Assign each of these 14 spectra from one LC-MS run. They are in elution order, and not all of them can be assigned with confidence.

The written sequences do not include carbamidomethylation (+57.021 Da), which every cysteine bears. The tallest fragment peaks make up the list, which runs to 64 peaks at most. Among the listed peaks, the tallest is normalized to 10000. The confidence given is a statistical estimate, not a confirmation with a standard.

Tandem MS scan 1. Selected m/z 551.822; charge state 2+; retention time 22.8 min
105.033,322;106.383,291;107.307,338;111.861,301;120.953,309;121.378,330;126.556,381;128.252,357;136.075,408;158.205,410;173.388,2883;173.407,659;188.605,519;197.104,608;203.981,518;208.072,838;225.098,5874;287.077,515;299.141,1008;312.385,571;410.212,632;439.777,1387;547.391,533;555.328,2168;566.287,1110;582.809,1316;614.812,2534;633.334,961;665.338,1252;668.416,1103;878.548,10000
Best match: SHPLLPPSVR 65%; or another sequence or form 35%
Observed mass: 1101.629 Da
Peak identities: 878.548 = y8, 225.098 = b2, 555.328 = y5, 439.777 = y8²⁺, 668.416 = y6, 197.104 = a2

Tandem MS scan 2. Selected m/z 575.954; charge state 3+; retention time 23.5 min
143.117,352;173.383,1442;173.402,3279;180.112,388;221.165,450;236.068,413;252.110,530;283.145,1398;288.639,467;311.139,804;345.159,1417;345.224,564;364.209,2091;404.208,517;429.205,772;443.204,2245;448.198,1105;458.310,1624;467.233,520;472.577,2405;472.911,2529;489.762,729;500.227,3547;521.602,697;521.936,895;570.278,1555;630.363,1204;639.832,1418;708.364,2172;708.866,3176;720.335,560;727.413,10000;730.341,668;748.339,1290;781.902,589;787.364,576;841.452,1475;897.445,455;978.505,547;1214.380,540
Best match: YFHNSVHNPGDIGIR 99%
Explained intensity: 79%
Backbone bonds with an ion: 9 of 14
Observed mass: 1724.840 Da
Order not shown by the fragments: N4-V6, G10-D11, G13-R15
Peak identities: 727.413 = y7, 500.227 = b8²⁺, 708.866 = y13²⁺ 13C, 472.911 = y13³⁺ 13C, 472.577 = y13³⁺, 443.204 = b7²⁺, 708.364 = y13²⁺, 364.209 = y7²⁺, 458.310 = y4, 570.278 = p-NH3³⁺, 841.452 = y8, 639.832 = y12²⁺, 283.145 = a2, 748.339 = b6, 630.363 = y6, 448.198 = b3, 521.936 = y14³⁺ 13C, 311.139 = b2, 489.762 = y9²⁺, 521.602 = y14³⁺, 730.341 = b6-H2O, 781.902 = y14²⁺, 345.224 = y3, 978.505 = y9, 252.110 = internal-HN

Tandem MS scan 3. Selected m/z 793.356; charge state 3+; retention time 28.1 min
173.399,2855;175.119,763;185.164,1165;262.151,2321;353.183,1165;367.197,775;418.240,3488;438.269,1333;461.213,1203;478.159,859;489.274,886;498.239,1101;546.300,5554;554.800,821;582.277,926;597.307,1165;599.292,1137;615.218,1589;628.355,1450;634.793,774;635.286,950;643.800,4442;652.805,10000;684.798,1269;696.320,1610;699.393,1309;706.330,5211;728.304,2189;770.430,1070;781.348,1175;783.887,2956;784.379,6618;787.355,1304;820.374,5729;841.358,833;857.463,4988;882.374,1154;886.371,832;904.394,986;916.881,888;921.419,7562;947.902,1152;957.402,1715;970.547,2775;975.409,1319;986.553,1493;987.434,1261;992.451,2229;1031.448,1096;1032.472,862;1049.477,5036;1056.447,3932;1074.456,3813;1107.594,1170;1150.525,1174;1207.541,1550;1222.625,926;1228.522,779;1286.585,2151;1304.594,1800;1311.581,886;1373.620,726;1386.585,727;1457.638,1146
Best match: LVN(-nh3)GVMTCESPGTGATNCGAGVSR 70%; or another sequence or form 30%
Observed mass: 2377.046 Da
Peak identities: 652.805 = y14²⁺, 921.419 = y9, 820.374 = y8, 546.300 = y6, 706.330 = y7, 1049.477 = y11, 643.800 = y14-H2O²⁺, 1056.447 = b10-H2O, 1074.456 = b10, 418.240 = y4, 262.151 = y2, 992.451 = y10, 1286.585 = y14-H2O, 1304.594 = y14, 696.320 = y15²⁺, 1207.541 = y13, 787.355 = p-H2O³⁺, 987.434 = b9, 461.213 = y9²⁺, 1150.525 = y12, 185.164 = a2, 353.183 = internal-VN(-nh3)GV, 597.307 = b6, 882.374 = y18-H2O²⁺, 947.902 = y19-H2O²⁺, 1457.638 = b15, 904.394 = y9-NH3, 1311.581 = b13-H2O, 489.274 = y5, 478.159 = internal-TCES, 841.358 = b8-NH3, 1228.522 = b12, 367.197 = b4, 175.119 = y1, 1386.585 = b14, 1373.620 = y15-H2O

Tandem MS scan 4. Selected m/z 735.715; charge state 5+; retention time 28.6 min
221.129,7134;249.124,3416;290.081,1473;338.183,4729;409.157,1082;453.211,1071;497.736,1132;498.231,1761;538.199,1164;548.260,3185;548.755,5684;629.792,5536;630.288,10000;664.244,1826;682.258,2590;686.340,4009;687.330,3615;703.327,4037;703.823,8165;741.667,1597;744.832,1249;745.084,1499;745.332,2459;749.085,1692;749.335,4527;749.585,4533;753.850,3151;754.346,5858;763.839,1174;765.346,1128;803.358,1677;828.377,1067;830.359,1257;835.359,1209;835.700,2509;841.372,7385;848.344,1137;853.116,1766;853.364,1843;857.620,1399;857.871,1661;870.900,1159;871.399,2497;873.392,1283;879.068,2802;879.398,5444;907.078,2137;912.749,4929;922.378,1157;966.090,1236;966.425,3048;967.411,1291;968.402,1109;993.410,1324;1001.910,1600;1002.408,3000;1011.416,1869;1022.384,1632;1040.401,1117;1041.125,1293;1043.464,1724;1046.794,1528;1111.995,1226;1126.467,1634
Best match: TFCQ(deam)SGPCTINNAHNTESFTFYTGNHPHN(deam)YR 60%; or TFCQ(deam)SGPCTINNAHN(deam)TESFTFYTGNHPHNYR 25%; or TFCQ(deam)SGPCTINNAHNTESFTFYTGN(deam)HPHNYR 10%
These differ only in where the modification sits.
Observed mass: 3673.539 Da
Peak identities (best match): 630.288 = y10²⁺, 703.823 = y11²⁺, 841.372 = y21³⁺, 221.129 = a2, 754.346 = y12²⁺, 548.755 = y9²⁺, 879.398 = y22³⁺ 13C, 912.749 = y23³⁺, 338.183 = y2, 687.330 = y5, 249.124 = b2, 966.425 = y24³⁺ 13C, 1002.408 = b18-NH3²⁺, 879.068 = y22³⁺, 682.258 = b6, 871.399 = y14²⁺, 745.332 = y12-H2O²⁺, 664.244 = b6-H2O, 498.231 = y8²⁺, 1043.464 = y17²⁺, 803.358 = y20³⁺, 1126.467 = b20-NH3²⁺, 1022.384 = b9-H2O, 1001.910 = b18-H2O²⁺, 741.667 = y18³⁺, 290.081 = internal-CQ(deam), 967.411 = b17²⁺, 966.090 = y24³⁺, 1111.995 = y18²⁺, 538.199 = b4, 765.346 = y19³⁺, 1040.401 = b9, 409.157 = b3, 453.211 = y3

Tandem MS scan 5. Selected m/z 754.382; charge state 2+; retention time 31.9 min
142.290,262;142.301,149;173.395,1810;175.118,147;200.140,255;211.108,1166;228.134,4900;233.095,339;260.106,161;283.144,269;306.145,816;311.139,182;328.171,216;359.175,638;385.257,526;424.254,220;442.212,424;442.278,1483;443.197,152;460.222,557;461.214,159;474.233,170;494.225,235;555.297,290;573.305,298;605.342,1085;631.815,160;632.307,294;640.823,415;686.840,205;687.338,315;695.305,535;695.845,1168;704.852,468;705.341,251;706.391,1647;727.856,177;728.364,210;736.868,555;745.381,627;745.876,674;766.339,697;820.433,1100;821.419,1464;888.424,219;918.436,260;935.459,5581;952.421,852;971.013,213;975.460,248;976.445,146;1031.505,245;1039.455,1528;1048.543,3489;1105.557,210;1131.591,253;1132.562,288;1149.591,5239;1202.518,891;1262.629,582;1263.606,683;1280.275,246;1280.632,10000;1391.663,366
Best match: VQMTLNN(deam)TYGPLR 95%; or VQMTLN(deam)NTYGPLR 5%
These differ only in where the modification sits.
Explained intensity: 78%
Backbone bonds with an ion: 11 of 12
Observed mass: 1506.749 Da
Order not shown by the fragments: P11-L12
Peak identities (best match): 1280.632 = y11, 935.459 = y8, 1149.591 = y10, 228.134 = b2, 1048.543 = y9, 706.391 = y6, 442.278 = y4, 821.419 = y7, 695.845 = y12-H2O²⁺, 211.108 = b2-NH3, 605.342 = y5, 1263.606 = y11-NH3, 745.876 = p-NH3²⁺, 359.175 = b3, 745.381 = p-H2O²⁺, 1262.629 = y11-H2O, 460.222 = b4, 385.257 = y3, 704.852 = y12²⁺, 442.212 = b4-H2O, 640.823 = y11²⁺, 1391.663 = y12-NH3, 233.095 = internal-MT, 573.305 = b5, 632.307 = y11-NH3²⁺, 555.297 = b5-H2O, 1132.562 = y10-NH3, 918.436 = y8-NH3, 200.140 = a2, 1131.591 = y10-H2O, 260.106 = internal-QM, 631.815 = y11-H2O²⁺, 443.197 = b4-NH3, 175.118 = y1

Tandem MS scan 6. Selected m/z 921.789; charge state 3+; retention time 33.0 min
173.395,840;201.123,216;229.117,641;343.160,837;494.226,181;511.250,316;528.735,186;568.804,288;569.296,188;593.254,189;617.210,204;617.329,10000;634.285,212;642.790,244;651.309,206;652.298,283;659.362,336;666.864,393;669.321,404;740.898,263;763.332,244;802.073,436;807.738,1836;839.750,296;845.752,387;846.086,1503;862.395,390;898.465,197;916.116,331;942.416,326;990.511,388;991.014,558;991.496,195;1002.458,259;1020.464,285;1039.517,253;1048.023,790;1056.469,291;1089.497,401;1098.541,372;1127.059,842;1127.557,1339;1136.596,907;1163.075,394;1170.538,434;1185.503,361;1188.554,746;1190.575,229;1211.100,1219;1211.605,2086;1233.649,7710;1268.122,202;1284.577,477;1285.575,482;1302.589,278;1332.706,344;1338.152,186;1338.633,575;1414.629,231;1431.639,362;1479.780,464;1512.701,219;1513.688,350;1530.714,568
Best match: VENPAGTN(deam)GQSEVFVPPSGHVAGVWAR 85%; or VENPAGTNGQ(deam)SEVFVPPSGHVAGVWAR 10%
These differ only in where the modification sits.
Explained intensity: 79%
Backbone bonds with an ion: 13 of 26
Observed mass: 2762.345 Da
Order not shown by the fragments: V1-E2, P4-A5, G9-S11, P17-V21, A22-R27
Peak identities (best match): 617.329 = y12²⁺, 1233.649 = y12, 1211.605 = y24²⁺ 13C, 807.738 = y24³⁺, 1127.557 = y22²⁺ 13C, 1211.100 = y24²⁺, 1136.596 = y11, 1127.059 = y22²⁺, 343.160 = b3, 1048.023 = y20²⁺, 229.117 = b2, 1530.714 = b15, 991.014 = y19²⁺ 13C, 1285.575 = b13 13C, 1284.577 = b13, 1479.780 = y14, 669.321 = b7, 666.864 = y13²⁺, 990.511 = y19²⁺, 845.752 = y25³⁺, 1098.541 = y21²⁺, 1431.639 = b14, 1185.503 = b12, 1513.688 = b15-NH3, 1332.706 = y13, 659.362 = y6, 916.116 = p-NH3³⁺, 511.250 = b5, 1056.469 = b11, 568.804 = y11²⁺, 652.298 = b7-NH3, 1039.517 = y20-NH3²⁺, 1414.629 = b14-NH3, 1512.701 = b15-H2O, 201.123 = a2, 651.309 = b7-H2O, 1268.122 = y25²⁺, 494.226 = b5-NH3

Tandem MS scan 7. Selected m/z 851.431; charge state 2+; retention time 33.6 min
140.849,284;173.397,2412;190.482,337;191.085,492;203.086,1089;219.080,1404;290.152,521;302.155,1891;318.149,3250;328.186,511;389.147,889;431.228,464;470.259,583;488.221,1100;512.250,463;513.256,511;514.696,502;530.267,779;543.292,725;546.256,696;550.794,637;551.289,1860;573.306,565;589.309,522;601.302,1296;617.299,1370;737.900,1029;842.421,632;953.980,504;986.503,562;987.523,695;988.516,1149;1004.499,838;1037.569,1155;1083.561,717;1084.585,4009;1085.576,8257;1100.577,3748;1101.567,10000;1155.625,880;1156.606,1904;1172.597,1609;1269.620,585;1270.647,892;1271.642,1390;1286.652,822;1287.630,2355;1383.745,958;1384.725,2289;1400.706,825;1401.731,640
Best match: MAVLDAPPGM(ox)SVQ(deam)QIK 50%; or MAVLDAPP(ox)GMSVQ(deam)QIK 35%; or another sequence or form 15%
These differ only in where the modification sits.
Observed mass: 1700.847 Da
Peak identities (best match): 1101.567 = y10, 1287.630 = y12, 302.155 = b3, 551.289 = y10²⁺, 1172.597 = y11, 601.302 = b6, 1037.569 = y10-CH4SO, 488.221 = internal-PGM(ox)SV, 203.086 = b2, 1400.706 = y13, 530.267 = b5, 1083.561 = y10-H2O, 842.421 = p-H2O²⁺, 1269.620 = y12-H2O, 573.306 = a6, 986.503 = y9-H2O, 328.186 = internal-VLD, 512.250 = b5-H2O

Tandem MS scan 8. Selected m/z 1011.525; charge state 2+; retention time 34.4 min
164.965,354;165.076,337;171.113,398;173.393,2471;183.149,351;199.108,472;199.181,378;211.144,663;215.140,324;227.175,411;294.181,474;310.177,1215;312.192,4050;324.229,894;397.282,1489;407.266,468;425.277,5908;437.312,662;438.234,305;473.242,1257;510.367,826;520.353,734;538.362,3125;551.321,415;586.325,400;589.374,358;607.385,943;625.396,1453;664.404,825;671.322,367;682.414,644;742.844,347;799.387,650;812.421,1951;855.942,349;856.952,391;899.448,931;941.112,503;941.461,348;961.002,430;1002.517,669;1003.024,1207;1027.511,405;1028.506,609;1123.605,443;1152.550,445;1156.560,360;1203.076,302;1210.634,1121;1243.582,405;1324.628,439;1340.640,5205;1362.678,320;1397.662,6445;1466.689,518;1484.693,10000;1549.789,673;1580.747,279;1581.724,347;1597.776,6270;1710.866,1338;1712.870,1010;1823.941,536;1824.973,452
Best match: TPLIISGPSQ(deam)QSPELYYK 70%; or TPLIISGPSQQ(deam)SPELYYK 25%
These differ only in where the modification sits.
Observed mass: 2021.035 Da
Peak identities (best match): 1484.693 = y13, 1397.662 = y12, 1597.776 = y14, 425.277 = b4, 1340.640 = y11, 312.192 = b3, 538.362 = b5, 812.421 = y6, 397.282 = a4, 625.396 = b6, 1710.866 = y15, 473.242 = y3, 310.177 = y2, 1003.024 = p-NH3²⁺, 1210.634 = b12, 1712.870 = b16, 607.385 = b6-H2O, 899.448 = y7, 324.229 = internal-PLI, 510.367 = a5, 664.404 = b7-H2O, 520.353 = b5-H2O, 1002.517 = p-H2O²⁺, 211.144 = internal-PL, 437.312 = internal-PLII, 799.387 = y14²⁺, 682.414 = b7, 1823.941 = y16, 1466.689 = y13-H2O, 294.181 = b3-H2O, 199.108 = b2, 407.266 = b4-H2O, 1123.605 = b11, 961.002 = y17²⁺, 227.175 = internal-LI, 1027.511 = y8, 1243.582 = y10, 586.325 = y4, 171.113 = a2, 199.181 = internal-LI-CO, 1156.560 = y9, 183.149 = internal-PL-CO, 855.942 = y15²⁺, 742.844 = y13²⁺, 1580.747 = y14-NH3

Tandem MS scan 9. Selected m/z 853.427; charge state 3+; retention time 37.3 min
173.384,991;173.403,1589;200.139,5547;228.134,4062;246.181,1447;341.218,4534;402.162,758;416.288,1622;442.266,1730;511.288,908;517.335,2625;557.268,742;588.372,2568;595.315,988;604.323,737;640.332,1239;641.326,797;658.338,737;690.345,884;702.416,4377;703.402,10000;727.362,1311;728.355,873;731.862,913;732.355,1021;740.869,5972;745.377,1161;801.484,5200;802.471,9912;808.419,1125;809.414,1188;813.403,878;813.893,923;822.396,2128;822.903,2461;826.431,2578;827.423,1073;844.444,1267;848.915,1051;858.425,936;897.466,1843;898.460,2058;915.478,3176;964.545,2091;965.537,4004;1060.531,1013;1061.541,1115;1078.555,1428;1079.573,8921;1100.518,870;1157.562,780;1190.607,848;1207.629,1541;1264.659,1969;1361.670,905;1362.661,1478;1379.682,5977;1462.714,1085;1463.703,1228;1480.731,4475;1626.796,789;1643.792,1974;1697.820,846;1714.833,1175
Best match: NLLTSESVAYTN(deam)GQN(deam)YVNATGLVK 75%; or NLLTSESVAYTN(deam)GQNYVN(deam)ATGLVK 20%
These differ only in where the modification sits.
Observed mass: 2557.259 Da
Peak identities (best match): 1079.573 = y10, 1379.682 = y13, 740.869 = y14²⁺, 200.139 = a2, 801.484 = y8, 341.218 = b3, 1480.731 = y14, 702.416 = y7, 228.134 = b2, 915.478 = b9, 517.335 = y5, 826.431 = b8-H2O, 588.372 = y6, 822.903 = y15²⁺ 13C, 822.396 = y15²⁺, 964.545 = y9, 898.460 = b9-NH3, 1643.792 = y15, 1264.659 = y12, 897.466 = b9-H2O, 442.266 = b4, 416.288 = y4, 1207.629 = y11, 1362.661 = y13-NH3, 246.181 = y2, 727.362 = b7-H2O, 844.444 = b8, 640.332 = b6-H2O, 1463.703 = y14-NH3, 1714.833 = y16, 745.377 = b7, 1061.541 = b10-H2O 13C, 1462.714 = y14-H2O, 827.423 = b8-NH3, 848.915 = y16-H2O²⁺, 732.355 = y14-NH3²⁺, 1060.531 = b10-H2O, 595.315 = y11-H2O²⁺, 813.893 = y15-NH3²⁺, 731.862 = y14-H2O²⁺, 511.288 = b5-H2O, 1361.670 = y13-H2O, 690.345 = y13²⁺, 813.403 = y15-H2O²⁺, 728.355 = b7-NH3, 1100.518 = y21-H2O²⁺, 1190.607 = y11-NH3, 1697.820 = y16-NH3, 1157.562 = y22-NH3²⁺, 402.162 = internal-TN(deam)GQ, 604.323 = y11²⁺, 658.338 = b6

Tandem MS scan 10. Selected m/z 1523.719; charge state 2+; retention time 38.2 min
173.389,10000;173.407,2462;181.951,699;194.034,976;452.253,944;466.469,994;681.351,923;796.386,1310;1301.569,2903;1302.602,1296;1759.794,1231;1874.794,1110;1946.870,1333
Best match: GLALNLNLQ(deam)YAN(deam)GNTSVTQEM(ox)DAYASAAK 20%; or GLALNLN(deam)LQYAN(deam)GNTSVTQEM(ox)DAYASAAK 20%; or GLALN(deam)LNLQYAN(deam)GNTSVTQEM(ox)DAYASAAK 15%; or another sequence or form 45%
These differ only in where the modification sits.
Observed mass: 3045.423 Da
Peak identities (best match): 1301.569 = y12, 796.386 = y8, 1759.794 = y17, 1874.794 = y18, 452.253 = b5-NH3, 681.351 = y7

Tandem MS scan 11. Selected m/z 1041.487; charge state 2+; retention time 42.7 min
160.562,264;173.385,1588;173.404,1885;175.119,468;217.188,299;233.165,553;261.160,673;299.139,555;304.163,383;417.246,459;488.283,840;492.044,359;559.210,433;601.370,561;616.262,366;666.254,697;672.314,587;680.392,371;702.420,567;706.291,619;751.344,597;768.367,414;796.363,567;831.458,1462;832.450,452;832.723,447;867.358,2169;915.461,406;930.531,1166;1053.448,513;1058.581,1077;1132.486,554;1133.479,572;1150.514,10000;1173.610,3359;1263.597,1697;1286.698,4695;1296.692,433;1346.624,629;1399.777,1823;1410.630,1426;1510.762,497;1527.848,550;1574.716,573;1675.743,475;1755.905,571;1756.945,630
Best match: LFFTYM(ox)LPSVGSW(diox)SAGDR 35%; or another sequence or form 65%
Observed mass: 2080.959 Da
Peak identities: 1150.514 = y11, 867.358 = y8, 1263.597 = y12, 1410.630 = y13, 261.160 = b2, 1133.479 = y11-NH3, 233.165 = a2, 175.119 = y1

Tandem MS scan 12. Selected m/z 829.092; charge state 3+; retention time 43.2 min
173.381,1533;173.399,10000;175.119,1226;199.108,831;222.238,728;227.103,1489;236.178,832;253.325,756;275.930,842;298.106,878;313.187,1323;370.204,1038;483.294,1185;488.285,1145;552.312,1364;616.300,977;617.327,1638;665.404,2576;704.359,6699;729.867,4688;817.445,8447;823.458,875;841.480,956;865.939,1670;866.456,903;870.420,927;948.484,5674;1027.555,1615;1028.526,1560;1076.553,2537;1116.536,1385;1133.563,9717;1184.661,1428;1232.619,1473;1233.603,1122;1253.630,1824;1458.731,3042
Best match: IAQVASISAADPEVGQMISEAIER 99%
Explained intensity: 71%
Backbone bonds with an ion: 13 of 23
Observed mass: 2484.254 Da
Order not shown by the fragments: I1-Q3, V4-A5, S6-A9, A10-D11, P12-E13, A21-E23
Peak identities: 1133.563 = y10, 817.445 = y7, 704.359 = y6, 948.484 = y8, 729.867 = y13²⁺, 1458.731 = y13, 665.404 = b7-H2O, 1076.553 = y9, 1253.630 = b13, 617.327 = y5, 1027.555 = b11, 227.103 = internal-PE, 1232.619 = y11, 1116.536 = y10-NH3, 552.312 = b6-H2O, 313.187 = b3, 175.119 = y1, 483.294 = b5, 488.285 = y4, 841.480 = b9, 823.458 = b9-H2O, 199.108 = internal-PE-CO

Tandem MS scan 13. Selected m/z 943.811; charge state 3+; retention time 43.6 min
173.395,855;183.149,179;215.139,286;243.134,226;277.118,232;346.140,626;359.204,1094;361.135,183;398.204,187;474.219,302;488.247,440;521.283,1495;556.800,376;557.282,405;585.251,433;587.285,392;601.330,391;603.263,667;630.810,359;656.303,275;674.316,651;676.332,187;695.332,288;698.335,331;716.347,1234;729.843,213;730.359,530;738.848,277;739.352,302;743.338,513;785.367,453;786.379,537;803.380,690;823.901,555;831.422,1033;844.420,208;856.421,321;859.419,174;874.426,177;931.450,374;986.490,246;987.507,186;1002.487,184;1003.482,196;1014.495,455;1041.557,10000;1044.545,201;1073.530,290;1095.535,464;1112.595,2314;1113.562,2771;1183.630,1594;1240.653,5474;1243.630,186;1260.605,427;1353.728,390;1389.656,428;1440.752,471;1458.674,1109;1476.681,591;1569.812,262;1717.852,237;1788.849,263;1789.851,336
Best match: EISSGEISPNVFESIGAAPITQ(deam)LEPSR 98%
Explained intensity: 74%
Backbone bonds with an ion: 16 of 26
Observed mass: 2828.411 Da
Order not shown by the fragments: E1-I2, S3-G5, P9-F12, P19-I20, T21-Q22, P25-R27
Peak identities: 1041.557 = y9, 1240.653 = y12, 1112.595 = y10, 1183.630 = y11, 521.283 = y9²⁺, 716.347 = b7, 1458.674 = b14-H2O, 359.204 = y3, 831.422 = y7, 803.380 = b8, 603.263 = b6, 674.316 = internal-PNVFES, 1476.681 = b14, 1440.752 = y14, 1095.535 = b11-H2O, 785.367 = b8-H2O, 488.247 = y4, 585.251 = b6-H2O, 1389.656 = b13, 1260.605 = b12, 587.285 = internal-PNVFE, 601.330 = y5, 1353.728 = y13, 556.800 = y10²⁺, 1789.851 = b18 13C, 698.335 = b7-H2O, 474.219 = b5, 215.139 = a2, 1788.849 = b18, 1569.812 = y15, 277.118 = internal-FE, 243.134 = b2, 398.204 = internal-SPNV, 361.135 = internal-SSGE

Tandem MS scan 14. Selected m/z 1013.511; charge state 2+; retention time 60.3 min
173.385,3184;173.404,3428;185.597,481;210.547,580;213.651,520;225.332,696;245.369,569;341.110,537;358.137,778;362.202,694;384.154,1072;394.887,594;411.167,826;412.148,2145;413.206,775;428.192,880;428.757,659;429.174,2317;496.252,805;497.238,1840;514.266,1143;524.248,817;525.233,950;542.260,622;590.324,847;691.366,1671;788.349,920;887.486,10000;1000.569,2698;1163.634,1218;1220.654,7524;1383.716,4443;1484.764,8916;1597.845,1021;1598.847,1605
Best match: AGN(deam)NAITYGYLPVTDLSQK 70%; or AGNN(deam)AITYGYLPVTDLSQK 25%
These differ only in where the modification sits.
Observed mass: 2025.007 Da
Peak identities (best match): 887.486 = y8, 1484.764 = y13, 1220.654 = y11, 1383.716 = y12, 1000.569 = y9, 429.174 = b5, 412.148 = b5-NH3, 497.238 = internal-YGYL, 691.366 = y6, 1598.847 = y14 13C, 1163.634 = y10, 514.266 = a6, 384.154 = internal-YGY, 1597.845 = y14, 525.233 = b6-NH3, 411.167 = b5-H2O, 524.248 = b6-H2O, 358.137 = b4, 413.206 = internal-PVTD, 362.202 = y3, 542.260 = b6, 341.110 = b4-NH3

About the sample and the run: The sample was sourced from Ferrimicrobium acidiphilum DSM 19497. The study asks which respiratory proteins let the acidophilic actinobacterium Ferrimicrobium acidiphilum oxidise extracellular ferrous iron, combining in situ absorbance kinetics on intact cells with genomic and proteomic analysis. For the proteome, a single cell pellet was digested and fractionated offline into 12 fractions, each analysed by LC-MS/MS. Experimental condition: run type: fraction series; strain: DSM 19497; material: cells; fraction: basic reverse phase fraction 10. Protease: trypsin. Fragment spectra were generated by HCD and measured on Orbitrap Fusion.